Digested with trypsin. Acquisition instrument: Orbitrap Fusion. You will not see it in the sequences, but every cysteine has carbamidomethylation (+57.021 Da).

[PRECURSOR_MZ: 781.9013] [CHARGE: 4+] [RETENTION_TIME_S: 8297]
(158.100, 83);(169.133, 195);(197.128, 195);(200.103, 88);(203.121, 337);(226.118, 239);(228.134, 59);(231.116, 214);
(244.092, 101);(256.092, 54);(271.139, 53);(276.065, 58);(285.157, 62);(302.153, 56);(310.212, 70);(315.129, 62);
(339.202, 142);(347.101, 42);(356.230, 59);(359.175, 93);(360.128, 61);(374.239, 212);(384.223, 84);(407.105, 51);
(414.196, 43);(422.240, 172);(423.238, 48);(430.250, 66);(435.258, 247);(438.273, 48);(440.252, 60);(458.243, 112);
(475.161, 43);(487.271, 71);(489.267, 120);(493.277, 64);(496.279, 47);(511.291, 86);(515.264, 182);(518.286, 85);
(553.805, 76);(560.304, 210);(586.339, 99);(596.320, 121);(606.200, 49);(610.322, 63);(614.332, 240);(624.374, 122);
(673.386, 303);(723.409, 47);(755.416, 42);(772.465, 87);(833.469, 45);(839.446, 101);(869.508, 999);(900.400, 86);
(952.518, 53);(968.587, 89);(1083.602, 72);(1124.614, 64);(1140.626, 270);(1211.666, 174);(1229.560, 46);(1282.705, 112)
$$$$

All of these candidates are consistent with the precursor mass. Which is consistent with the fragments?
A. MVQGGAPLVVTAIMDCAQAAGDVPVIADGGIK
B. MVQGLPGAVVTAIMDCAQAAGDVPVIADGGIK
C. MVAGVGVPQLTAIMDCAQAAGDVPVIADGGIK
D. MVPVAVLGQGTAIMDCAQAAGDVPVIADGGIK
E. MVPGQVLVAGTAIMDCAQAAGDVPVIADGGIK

MVAGVGVPQLTAIMDCAQAAGDVPVIADGGIK, candidate C. Matching b and y ions: 16 for A, 16 for B, 18 for C, 15 for D and 15 for E.

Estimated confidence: confident
Marked peaks: 169.133: int(VP-28); 197.128: int(VP); 200.103: int(AQ); 203.121: a(2); 226.118: int(PQ); 228.134: int(VAG); 231.116: b(2); 244.092: int(AGD); 271.139: int(AQA); 276.065: int(DC); 285.157: int(AGVG); 302.153: b(3); 310.212: int(PVI); 315.129: int(AAGD); 339.202: int(PQL); 347.101: int(DCA); 356.230: y(4)-18; 359.175: b(4); 374.239: y(4); 407.105: int(MDC); 430.250: a(5); 435.258: y(9)(2+); 438.273: int(VPQL); 440.252: int(PQLT); 458.243: b(5); 475.161: int(DCAQ); 487.271: a(6); 489.267: y(5); 496.279: int(PVIAD); 511.291: int(PQLTA); 515.264: b(6); 560.304: y(6); 586.339: a(7); 596.320: b(7)-18; 614.332: b(7); 624.374: int(PQLTAI); 673.386: y(7); 839.446: b(9); 869.508: y(9); 1083.602: y(11); 1124.614: b(12); 1140.626: y(12); 1211.666: y(13); 1282.705: y(14)